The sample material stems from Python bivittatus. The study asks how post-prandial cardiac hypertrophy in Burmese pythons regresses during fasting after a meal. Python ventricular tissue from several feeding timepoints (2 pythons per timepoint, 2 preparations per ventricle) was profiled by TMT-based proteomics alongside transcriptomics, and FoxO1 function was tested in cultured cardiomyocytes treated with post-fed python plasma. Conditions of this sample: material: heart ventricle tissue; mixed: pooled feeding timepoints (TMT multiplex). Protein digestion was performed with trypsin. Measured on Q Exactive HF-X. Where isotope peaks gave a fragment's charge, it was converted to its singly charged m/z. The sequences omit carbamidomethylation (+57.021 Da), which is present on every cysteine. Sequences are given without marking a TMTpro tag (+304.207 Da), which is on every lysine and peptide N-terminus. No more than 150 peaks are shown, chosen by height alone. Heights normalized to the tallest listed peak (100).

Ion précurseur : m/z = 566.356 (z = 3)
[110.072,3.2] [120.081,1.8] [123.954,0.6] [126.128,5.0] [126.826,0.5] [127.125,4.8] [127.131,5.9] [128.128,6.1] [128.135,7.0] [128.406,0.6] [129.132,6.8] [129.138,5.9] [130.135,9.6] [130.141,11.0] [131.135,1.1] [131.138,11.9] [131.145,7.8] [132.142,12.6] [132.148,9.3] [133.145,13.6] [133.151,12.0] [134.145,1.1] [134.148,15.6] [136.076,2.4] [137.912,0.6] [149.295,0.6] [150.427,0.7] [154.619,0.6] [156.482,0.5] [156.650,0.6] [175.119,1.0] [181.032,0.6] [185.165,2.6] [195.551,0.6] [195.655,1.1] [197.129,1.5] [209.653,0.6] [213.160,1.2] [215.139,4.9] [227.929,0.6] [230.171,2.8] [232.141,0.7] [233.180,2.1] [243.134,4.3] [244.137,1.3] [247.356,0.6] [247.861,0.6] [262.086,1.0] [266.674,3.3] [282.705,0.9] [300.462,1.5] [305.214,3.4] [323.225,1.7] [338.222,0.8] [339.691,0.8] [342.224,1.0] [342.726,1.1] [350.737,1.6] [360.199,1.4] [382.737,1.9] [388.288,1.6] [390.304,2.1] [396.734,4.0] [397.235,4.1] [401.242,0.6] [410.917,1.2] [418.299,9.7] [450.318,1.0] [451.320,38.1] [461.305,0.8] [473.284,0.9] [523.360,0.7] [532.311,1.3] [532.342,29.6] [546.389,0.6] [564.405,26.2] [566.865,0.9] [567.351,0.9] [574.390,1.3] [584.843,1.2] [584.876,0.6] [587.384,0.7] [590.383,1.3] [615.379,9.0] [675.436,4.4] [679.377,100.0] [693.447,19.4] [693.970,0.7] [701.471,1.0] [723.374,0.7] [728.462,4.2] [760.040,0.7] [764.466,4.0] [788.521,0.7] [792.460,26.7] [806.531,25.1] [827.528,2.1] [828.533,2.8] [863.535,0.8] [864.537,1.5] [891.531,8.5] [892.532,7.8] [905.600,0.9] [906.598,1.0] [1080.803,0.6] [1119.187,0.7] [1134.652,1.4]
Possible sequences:
- INM[Oxidation]LVIELK (secure)
Chemical formula: C65[13C]14H139N13[15N]4O20S; Calculated monoisotopic mass: 1696.0454 Da; Intensity explained: 87%; Cleavages seen: 8 of 8; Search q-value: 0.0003; Source protein: Dynein heavy chain, cytosolic (DYNC1H1, A0A9F3QUA9); Taxon: Python bivittatus; Measured neutral mass: 1696.046 Da; Order not fixed by the main ion series: none
Explained peaks: 451.320 [y1] | 564.405 [y2] | 282.705 [y2++] | 693.447 [y3] | 806.531 [y4] | 905.600 [y5] | 418.299 [b1] | 532.342 [b2] | 679.377 [b3] | 792.460 [b4] | 891.531 [b5] | 675.436 [y3-H2O] | 338.222 [y3-H2O++] | 788.521 [y4-H2O] | 615.379 [b3-CH4SO] | 728.462 [b4-CH4SO] | 827.528 [b5-CH4SO] | 390.304 [a1] | 764.466 [a4] | 863.535 [a5] | 185.165 [internal LV-CO] | 213.160 [internal LV] | 215.139 [internal IE-CO] | 243.134 [internal IE] | 262.086 [internal NM[Oxidation]] | 305.214 [tag ion] | 126.128 [reporter] | 127.125 [reporter] | 127.131 [reporter] | 128.128 [reporter] | 128.135 [reporter] | 129.132 [reporter] | 129.138 [reporter] | 130.135 [reporter] | 130.141 [reporter] | 131.135 [reporter] | 131.138 [reporter] | 131.145 [reporter] | 132.142 [reporter] | 132.148 [reporter] | 133.145 [reporter] | 133.151 [reporter] | 134.145 [reporter] | 134.148 [reporter] | 244.137 [internal IE M+1] | 892.532 [b5 M+1] | 906.598 [y5 M+1]